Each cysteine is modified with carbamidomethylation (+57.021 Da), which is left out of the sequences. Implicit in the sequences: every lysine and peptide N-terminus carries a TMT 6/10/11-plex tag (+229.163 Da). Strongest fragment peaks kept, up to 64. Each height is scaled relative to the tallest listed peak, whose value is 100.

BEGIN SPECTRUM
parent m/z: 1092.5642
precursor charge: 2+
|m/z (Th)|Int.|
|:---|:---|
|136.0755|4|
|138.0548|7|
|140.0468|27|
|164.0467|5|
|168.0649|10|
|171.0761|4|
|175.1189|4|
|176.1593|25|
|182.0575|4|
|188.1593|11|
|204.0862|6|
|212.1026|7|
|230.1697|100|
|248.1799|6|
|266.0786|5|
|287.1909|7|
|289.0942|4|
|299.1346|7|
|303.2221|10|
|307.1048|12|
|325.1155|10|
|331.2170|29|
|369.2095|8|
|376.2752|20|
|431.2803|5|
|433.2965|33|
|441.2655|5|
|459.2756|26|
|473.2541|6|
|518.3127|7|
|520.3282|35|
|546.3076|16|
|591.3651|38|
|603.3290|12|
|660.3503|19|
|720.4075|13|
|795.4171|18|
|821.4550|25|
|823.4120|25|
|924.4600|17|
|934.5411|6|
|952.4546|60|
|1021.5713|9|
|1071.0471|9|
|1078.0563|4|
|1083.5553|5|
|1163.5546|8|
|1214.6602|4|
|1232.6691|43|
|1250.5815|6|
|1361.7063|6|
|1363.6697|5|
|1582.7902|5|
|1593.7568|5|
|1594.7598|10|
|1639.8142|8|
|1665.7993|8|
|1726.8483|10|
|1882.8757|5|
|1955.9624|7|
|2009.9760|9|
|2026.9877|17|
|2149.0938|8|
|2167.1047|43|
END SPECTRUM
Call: TQSGGYEPNSLTEASGK
How sure: 0.99
Modifications: only the fixed ones | Elemental formula: C87[13C]8H152N22[15N]2O34 | Mass error: +1.2 ppm | Matched intensity: 67% | Source protein: DNA helicase (NEMVEDRAFT_v1g229706, A7S9J4) | Organism: Nematostella vectensis | Measured neutral mass: 2183.114 Da
Peak annotations:
376.28 y1
433.30 y2
520.33 y3
591.37 y4
720.41 y5
821.46 y6
934.54 y7
1021.57 y8
1232.67 y10
1361.71 y11
331.22 b1
459.28 b2
546.31 b3
603.33 b4
660.35 b5
823.41 b6
952.45 b7
1163.55 b9
1250.58 b10
1363.67 b11
1593.76 b13
1214.66 y10-H2O
441.27 b2-H2O
303.22 a1
431.28 a2
518.31 a3
795.42 a6
924.46 a7
1083.56 p-H2O 2+
212.10 internal PN
299.13 internal PNS
136.08 Imm-Y
230.17 intact tag

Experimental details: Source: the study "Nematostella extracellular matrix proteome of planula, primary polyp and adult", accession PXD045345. Sample organism: Nematostella vectensis. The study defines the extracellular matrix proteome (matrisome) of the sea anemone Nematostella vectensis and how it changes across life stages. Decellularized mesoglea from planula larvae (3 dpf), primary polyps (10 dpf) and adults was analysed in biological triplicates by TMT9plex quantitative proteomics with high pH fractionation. Experimental condition: material: decellularized mesoglea (extracellular matrix). Cleaved with trypsin. The spectra were recorded on Q Exactive.